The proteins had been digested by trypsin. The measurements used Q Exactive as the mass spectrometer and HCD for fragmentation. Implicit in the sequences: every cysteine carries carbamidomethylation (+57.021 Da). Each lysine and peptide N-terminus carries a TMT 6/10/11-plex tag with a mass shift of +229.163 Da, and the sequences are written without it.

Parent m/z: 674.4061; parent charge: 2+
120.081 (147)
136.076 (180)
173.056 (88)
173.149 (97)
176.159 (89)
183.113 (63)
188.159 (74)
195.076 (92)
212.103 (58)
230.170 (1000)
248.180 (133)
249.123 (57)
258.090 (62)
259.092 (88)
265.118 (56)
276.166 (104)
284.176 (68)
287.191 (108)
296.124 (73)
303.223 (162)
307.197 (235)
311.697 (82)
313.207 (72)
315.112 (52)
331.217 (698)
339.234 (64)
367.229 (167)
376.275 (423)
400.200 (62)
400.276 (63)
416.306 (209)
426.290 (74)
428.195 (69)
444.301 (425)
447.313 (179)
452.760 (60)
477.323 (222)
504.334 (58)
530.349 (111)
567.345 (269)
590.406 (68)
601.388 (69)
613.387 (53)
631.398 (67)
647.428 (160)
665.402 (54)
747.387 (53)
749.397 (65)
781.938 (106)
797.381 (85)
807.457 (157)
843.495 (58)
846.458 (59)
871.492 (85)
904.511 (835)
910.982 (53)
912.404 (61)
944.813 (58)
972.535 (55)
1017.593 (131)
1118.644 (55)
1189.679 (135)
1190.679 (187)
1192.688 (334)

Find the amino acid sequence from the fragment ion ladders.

The precursor at m/z 674.4061, charge 2+, has a neutral mass of 1346.798 Da.

y series from the C-terminal end, starting value H2O + H+ (19.018):
y1 376.275: +357.257 = K(+229.16)
y2 477.323: +101.048 = T
y3 590.406: +113.083 = L/I
y4 647.428: +57.022 = G
y5 807.457: +160.029 = C(+57.02)
y6 904.511: +97.054 = P
y7 1017.593: +113.082 = L/I
Between the last y ion and the whole peptide (MH+): 330.21 = T with the terminal +229.16

Starting from a proton (1.007), the b series reads from the N-terminus:
b1 331.217: +330.210 = T with the terminal +229.16
b2 444.301: +113.084 = L/I
b(n) 871.492: +427.191 = unidentified residues
b(n) 972.535: +101.043 = T
Spacing between the final b ion and MH+ minus water: 357.26 = K(+229.16)

The matched sequence, TLPCGLTK, has a theoretical mass of 1346.800 Da. The steps do not tell L from I, so the letters chosen there are not shown by the ladders.

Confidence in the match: 99%
Labelled peaks: 376.28: y1; 477.32: y2; 590.41: y3; 647.43: y4; 807.46: y5; 904.51: y6; 452.76: y6(2+); 1017.59: y7; 331.22: b1; 444.30: b2; 871.49: b6; 972.54: b7; 426.29: b2-H2O; 303.22: a1; 416.31: a2; 843.50: a6; 665.40: precursor-H2O(2+); 258.09: internal-PC; 315.11: internal-PCG; 428.20: internal-LPCG; 230.17: tag ion